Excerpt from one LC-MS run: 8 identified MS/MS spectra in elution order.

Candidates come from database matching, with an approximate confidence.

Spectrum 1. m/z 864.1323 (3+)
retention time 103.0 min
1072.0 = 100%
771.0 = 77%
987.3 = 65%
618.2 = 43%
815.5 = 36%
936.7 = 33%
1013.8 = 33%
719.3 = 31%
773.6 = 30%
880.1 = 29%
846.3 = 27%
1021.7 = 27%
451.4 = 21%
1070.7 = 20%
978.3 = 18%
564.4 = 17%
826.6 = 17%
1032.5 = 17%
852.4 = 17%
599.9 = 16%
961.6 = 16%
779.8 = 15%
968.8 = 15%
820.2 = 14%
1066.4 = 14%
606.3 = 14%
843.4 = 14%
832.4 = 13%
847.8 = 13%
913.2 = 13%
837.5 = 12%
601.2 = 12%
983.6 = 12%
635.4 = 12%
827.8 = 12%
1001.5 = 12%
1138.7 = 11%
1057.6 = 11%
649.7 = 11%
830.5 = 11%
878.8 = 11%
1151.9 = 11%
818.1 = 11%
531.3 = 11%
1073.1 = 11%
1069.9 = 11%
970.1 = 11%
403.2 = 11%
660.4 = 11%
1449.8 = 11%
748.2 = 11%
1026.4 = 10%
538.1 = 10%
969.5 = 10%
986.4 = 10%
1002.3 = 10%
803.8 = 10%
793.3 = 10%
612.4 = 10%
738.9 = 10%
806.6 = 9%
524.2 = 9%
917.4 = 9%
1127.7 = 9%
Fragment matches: 771.0 is b12-H2O(2+), 987.3 is b16(2+), 618.2 is y5, 815.5 is b13(2+), 936.7 is b15(2+), 1013.8 is y19-H2O(2+), 719.3 is y6, 773.6 is b4, 880.1 is b14(2+), 1021.7 is b17-H2O(2+), 978.3 is b16-H2O(2+), 1032.5 is y9, 961.6 is y8, 832.4 is y7 or y15(2+), 830.5 is b5, 1151.9 is b19(2+), 531.3 is y4, 403.2 is y3, 660.4 is b3, 806.6 is b13-H2O(2+), 1127.7 is b8
Top hit: (tmtpro)-ELLLGPSIAC(cam)TVAELTSQNNR
Assignment confidence: 0.99
Mods: a TMTpro tag on the N-terminus and carbamidomethylation on C10
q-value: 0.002
Species: Homo sapiens
Neutral mass: 2589.375 Da

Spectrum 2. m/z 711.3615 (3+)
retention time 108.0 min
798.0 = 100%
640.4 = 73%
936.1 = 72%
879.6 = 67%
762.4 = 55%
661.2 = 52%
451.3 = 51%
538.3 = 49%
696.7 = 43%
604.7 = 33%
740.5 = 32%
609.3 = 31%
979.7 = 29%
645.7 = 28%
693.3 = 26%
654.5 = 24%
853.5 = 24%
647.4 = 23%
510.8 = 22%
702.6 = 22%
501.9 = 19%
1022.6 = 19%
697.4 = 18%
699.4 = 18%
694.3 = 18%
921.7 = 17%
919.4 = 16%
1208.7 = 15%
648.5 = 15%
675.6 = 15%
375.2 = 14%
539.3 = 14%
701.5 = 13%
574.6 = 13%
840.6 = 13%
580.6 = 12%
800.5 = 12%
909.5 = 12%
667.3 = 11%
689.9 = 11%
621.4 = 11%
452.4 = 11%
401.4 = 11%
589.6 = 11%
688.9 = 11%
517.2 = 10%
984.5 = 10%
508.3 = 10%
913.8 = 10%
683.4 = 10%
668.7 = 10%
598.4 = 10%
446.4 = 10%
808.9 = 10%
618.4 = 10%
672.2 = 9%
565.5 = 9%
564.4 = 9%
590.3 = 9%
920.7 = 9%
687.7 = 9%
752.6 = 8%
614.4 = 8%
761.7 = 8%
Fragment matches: 798.0 is b12(2+), 640.4 is b9(2+), 936.1 is b14(2+), 879.6 is b13(2+), 762.4 is b11(2+), 538.3 is y4, 696.7 is b10(2+), 740.5 is y6, 609.3 is y5, 979.7 is b15(2+), 853.5 is y7, 919.4 is b6, 375.2 is y3, 539.3 is y4 iso1, 984.5 is y8
Top hit: (tmtpro)-DSPESVTQMLMAYLSR
Assignment confidence: 0.90
Mods: a TMTpro tag on the N-terminus
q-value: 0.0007
Species: Homo sapiens
Neutral mass: 2131.063 Da

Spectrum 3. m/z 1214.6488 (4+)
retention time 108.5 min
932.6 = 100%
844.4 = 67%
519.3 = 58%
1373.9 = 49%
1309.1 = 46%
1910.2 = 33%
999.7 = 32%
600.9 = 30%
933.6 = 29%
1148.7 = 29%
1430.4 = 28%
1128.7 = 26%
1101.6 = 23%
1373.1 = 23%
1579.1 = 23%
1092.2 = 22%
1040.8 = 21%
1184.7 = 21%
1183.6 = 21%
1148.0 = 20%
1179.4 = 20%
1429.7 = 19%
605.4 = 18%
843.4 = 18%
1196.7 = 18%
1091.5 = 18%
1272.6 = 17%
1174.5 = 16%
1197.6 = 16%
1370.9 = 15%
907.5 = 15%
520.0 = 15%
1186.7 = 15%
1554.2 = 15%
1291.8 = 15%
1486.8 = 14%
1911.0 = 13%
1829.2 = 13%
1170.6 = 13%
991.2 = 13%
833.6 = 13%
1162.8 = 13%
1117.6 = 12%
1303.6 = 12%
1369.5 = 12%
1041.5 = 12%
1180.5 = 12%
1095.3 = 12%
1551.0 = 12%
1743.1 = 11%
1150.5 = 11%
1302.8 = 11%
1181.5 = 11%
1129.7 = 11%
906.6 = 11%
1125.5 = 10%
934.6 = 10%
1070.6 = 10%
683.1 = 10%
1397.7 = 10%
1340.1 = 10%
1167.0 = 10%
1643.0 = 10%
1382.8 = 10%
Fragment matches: 932.6 is b6, 519.3 is y4(2+), 1309.1 is y29(3+), 1910.2 is b31(2+), 999.7 is b16(2+), 600.9 is y5(2+), 933.6 is b6 iso1, 1128.7 is b8, 1373.1 is y18(2+), 1579.1 is y22(2+), 1183.6 is y15(2+) or y5-NH3, 1429.7 is y19(2+), 1091.5 is y13(2+), 1370.9 is b10, 1291.8 is y17(2+), 833.6 is b5, 1162.8 is y25(3+), 1129.7 is b8 iso1, 1643.0 is y23(2+), 1382.8 is y7-H2O
Top hit: (tmtpro)-NPFGLVPVLENSQGQLIYESAITC(cam)EYLDEAYPGK(tmtpro)K(tmtpro)
Assignment confidence: 0.90
Mods: a TMTpro tag on the N-terminus, carbamidomethylation on C24, a TMTpro tag on K34 and a TMTpro tag on K35
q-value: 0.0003
Species: Homo sapiens
Neutral mass: 4854.566 Da

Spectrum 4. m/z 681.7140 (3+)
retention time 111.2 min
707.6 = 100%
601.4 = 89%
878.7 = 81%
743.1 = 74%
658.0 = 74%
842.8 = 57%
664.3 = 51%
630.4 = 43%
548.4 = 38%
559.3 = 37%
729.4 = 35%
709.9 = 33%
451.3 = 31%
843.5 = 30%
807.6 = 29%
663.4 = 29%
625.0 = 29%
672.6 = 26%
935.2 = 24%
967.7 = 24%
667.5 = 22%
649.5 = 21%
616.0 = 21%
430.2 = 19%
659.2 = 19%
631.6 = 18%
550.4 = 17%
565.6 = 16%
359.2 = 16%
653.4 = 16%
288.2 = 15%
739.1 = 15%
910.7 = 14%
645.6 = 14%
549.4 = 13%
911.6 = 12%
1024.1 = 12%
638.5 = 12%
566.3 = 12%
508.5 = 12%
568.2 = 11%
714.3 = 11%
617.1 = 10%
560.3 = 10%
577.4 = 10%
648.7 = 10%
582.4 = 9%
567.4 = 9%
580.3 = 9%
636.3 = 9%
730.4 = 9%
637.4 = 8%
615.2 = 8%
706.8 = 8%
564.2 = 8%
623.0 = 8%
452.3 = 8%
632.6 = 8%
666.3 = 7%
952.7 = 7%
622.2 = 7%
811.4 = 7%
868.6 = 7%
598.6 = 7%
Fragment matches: 707.6 is b10(2+), 601.4 is b8(2+), 878.7 is b14(2+), 743.1 is b11(2+), 658.0 is b9(2+), 842.8 is b13(2+), 630.4 is y6, 559.3 is y5, 729.4 is y7, 807.6 is b12(2+), 935.2 is b15(2+), 430.2 is y4, 359.2 is y3, 288.2 is y2, 560.3 is y5 iso1, 730.4 is y7 iso1, 811.4 is b4, 868.6 is b5
Top hit: (tmtpro)-LVYMGFDALVAEAALR
Assignment confidence: 0.90
Mods: a TMTpro tag on the N-terminus
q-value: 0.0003
Species: Homo sapiens
Neutral mass: 2042.120 Da

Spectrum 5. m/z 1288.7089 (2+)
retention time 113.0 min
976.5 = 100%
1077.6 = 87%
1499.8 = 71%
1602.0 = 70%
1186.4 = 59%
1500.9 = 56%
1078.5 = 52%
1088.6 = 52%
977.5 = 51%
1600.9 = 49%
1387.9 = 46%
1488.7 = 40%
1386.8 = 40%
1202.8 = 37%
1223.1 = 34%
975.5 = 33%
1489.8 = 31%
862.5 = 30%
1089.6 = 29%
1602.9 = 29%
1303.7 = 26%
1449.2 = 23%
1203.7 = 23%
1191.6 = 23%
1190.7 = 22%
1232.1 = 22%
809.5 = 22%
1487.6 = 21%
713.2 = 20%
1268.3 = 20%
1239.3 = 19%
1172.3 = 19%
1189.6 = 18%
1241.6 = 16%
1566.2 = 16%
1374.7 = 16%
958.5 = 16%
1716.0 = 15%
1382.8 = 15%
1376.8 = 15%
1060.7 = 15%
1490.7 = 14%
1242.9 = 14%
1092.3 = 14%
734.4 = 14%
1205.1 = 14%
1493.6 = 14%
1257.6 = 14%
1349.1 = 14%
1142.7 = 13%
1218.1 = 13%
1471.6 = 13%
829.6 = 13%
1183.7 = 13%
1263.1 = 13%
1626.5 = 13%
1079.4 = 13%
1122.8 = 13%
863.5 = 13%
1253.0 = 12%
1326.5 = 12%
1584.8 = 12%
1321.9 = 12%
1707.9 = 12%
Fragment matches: 976.5 is y8, 1077.6 is y9, 1499.8 is b11, 1602.0 is y14, 1500.9 is b11 iso1, 1078.5 is y9 iso1, 1088.6 is b7, 977.5 is y8 iso1, 1600.9 is b12, 1488.7 is y13, 1386.8 is b10, 1202.8 is b8, 975.5 is b6, 1489.8 is y13 iso1, 862.5 is b5, 1089.6 is b7 iso1, 1602.9 is y14 iso1, 1303.7 is y11, 1203.7 is b8 iso1, 1190.7 is y10, 1374.7 is y12, 958.5 is b6-NH3 or y8-H2O, 1060.7 is a7, 734.4 is b4, 863.5 is b5 iso1, 1584.8 is y14-NH3
Top hit: (tmtpro)-VGC(cam)LQLINALITPAEELDFR
Assignment confidence: 0.90
Mods: a TMTpro tag on the N-terminus and carbamidomethylation on C3
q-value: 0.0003
Species: Homo sapiens
Neutral mass: 2575.403 Da

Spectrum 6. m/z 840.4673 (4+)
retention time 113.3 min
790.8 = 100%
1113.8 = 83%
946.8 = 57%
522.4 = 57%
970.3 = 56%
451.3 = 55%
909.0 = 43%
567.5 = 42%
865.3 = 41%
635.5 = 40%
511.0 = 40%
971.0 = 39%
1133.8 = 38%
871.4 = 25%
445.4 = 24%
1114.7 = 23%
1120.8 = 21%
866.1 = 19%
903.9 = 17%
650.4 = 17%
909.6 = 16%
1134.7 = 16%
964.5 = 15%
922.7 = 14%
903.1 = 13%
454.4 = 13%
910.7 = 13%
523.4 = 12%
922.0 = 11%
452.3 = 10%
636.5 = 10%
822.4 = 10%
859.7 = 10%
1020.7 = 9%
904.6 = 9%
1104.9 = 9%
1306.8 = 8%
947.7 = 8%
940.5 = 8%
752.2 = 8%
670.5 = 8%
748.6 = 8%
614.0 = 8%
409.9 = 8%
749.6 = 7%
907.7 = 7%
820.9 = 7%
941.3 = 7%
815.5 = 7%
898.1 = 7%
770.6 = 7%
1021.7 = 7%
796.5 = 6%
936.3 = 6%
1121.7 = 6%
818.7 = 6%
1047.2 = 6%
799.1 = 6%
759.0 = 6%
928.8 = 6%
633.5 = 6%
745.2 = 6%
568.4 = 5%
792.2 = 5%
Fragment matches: 1113.8 is y16(2+), 522.4 is y2, 451.3 is y1, 567.5 is b8(2+), 635.5 is y3, 511.0 is b7(2+), 1133.8 is b8, 1120.8 is b17(2+), 1134.7 is b8 iso1, 523.4 is y2 iso1, 452.3 is y1 iso1, 1020.7 is b7, 748.6 is y4, 907.7 is b6, 820.9 is y11(2+), 770.6 is y10(2+), 1021.7 is b7 iso1, 936.3 is y13(2+), 1047.2 is b16(2+)
Top hit: (tmtpro)-LFVATALLPEETETC(cam)LFNQEILAK(tmtpro)
Assignment confidence: 0.90
Mods: a TMTpro tag on the N-terminus, carbamidomethylation on C15 and a TMTpro tag on K24
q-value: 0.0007
Species: Homo sapiens
Neutral mass: 3357.840 Da

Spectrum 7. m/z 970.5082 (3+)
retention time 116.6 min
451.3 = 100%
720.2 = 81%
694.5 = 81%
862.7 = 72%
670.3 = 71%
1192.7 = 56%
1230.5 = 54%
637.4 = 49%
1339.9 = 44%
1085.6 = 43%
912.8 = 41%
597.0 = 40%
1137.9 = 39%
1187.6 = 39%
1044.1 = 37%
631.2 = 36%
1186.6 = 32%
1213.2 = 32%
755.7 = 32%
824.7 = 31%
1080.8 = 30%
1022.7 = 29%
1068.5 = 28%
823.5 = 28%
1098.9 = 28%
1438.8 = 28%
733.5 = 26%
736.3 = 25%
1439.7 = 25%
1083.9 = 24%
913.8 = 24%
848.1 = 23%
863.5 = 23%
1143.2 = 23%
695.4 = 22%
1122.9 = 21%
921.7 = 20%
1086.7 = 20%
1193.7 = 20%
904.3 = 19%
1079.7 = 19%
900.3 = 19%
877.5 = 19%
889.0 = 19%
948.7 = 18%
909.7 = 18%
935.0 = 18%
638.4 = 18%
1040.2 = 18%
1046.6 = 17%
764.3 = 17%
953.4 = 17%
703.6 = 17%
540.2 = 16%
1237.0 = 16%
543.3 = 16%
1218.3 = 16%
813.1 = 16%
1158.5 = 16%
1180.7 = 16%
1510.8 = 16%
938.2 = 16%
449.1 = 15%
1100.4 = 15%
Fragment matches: 451.3 is y1, 720.2 is b10(2+), 694.5 is y3, 862.7 is b13(2+), 1192.7 is b8, 1230.5 is b19(2+), 637.4 is y2, 1339.9 is b9, 1085.6 is y6, 912.8 is b14(2+), 597.0 is b8(2+), 1044.1 is b16(2+), 1186.6 is y7, 755.7 is b11(2+), 1022.7 is b6, 823.5 is y4, 1438.8 is b10, 733.5 is b4, 736.3 is y10(2+), 1439.7 is b10 iso1, 695.4 is y3 iso1, 1086.7 is y6 iso1, 1193.7 is b8 iso1, 1079.7 is b7, 638.4 is y2 iso1, 813.1 is b12(2+)
Top hit: (tmtpro)-ALMLC(cam)EGLFVADVTDFEGWK(tmtpro)
Assignment confidence: 0.99
Mods: a TMTpro tag on the N-terminus, carbamidomethylation on C5 and a TMTpro tag on K20
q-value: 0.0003
Species: Homo sapiens
Neutral mass: 2908.503 Da

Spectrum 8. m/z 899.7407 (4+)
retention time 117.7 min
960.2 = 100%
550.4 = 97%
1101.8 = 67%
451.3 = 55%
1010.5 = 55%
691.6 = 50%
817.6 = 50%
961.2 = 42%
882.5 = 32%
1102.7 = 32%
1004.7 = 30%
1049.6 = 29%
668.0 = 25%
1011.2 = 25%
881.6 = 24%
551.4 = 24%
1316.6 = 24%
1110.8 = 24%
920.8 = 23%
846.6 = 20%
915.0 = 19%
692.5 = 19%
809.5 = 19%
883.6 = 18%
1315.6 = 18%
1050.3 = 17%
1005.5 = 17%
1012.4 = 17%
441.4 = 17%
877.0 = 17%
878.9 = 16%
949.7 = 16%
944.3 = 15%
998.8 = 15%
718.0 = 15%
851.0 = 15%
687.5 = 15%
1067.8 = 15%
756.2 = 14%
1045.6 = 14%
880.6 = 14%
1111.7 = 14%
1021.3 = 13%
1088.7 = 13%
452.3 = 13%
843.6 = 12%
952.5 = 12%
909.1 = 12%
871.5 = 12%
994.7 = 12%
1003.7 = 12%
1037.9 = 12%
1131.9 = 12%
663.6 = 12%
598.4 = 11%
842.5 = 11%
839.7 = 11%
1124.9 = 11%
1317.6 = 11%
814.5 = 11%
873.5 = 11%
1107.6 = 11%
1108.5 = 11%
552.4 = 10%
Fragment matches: 960.2 is b14(2+), 550.4 is y2, 1101.8 is b17-H2O(2+), 451.3 is y1, 1010.5 is y16(2+), 551.4 is y2 iso1, 1110.8 is b17(2+), 452.3 is y1 iso1, 994.7 is b6 or b15-H2O(2+), 1003.7 is b15(2+), 1131.9 is y18(2+), 663.6 is y3, 839.7 is y13(2+), 1107.6 is b7
Top hit: (tmtpro)-C(cam)SALEELNLENNNISTLPESLLSSLVK(tmtpro)
Assignment confidence: 0.90
Mods: a TMTpro tag on the N-terminus, carbamidomethylation on C1 and a TMTpro tag on K27
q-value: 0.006
Species: Homo sapiens
Neutral mass: 3594.934 Da

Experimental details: The sample was taken from Homo sapiens. The sample: material: retina (macular punch inferior to fovea); mixed in multiplex: post-mortem interval 12 h and 18 h, 7 donors; fraction: high pH fraction 32% acetonitrile. The peptides result from digestion with trypsin. These are CID spectra acquired on Orbitrap Eclipse. Fragment tolerance: 0.5 m/z.